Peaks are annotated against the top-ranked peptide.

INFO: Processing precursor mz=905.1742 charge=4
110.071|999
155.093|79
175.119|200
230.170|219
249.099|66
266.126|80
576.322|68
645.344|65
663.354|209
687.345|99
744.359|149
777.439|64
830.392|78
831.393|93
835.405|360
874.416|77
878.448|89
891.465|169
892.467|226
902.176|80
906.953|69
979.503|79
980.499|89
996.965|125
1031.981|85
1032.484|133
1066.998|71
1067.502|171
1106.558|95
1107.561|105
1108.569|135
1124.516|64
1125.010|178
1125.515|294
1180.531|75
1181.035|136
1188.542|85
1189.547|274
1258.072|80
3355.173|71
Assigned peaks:
175.119	y1
744.359	y6
1188.542	y10
576.322	b4
663.354	b5
891.465	b7
1106.558	b9
645.344	b5-H2O
110.071	imm. H
230.170	cleaved tag
1107.561	b9 isotope
1108.569	b9 2nd isotope
Putative peptide: (tmt)-ATSSSLDSQHQDAATTEGGRAESVEESPEQQR
Probability correct: 0.60
Measured neutral mass: 3616.668 Da

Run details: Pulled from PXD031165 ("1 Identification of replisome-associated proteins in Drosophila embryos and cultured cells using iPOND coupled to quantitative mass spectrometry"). Sample species: Drosophila melanogaster. Conditions of this sample: extract: iPOND streptavidin pull-down of EdU-labelled nascent chromatin; multiplexed conditions: EdU pulse and thymidine chase replicates. Cleaved with trypsin. For these spectra the fragmentation method was HCD.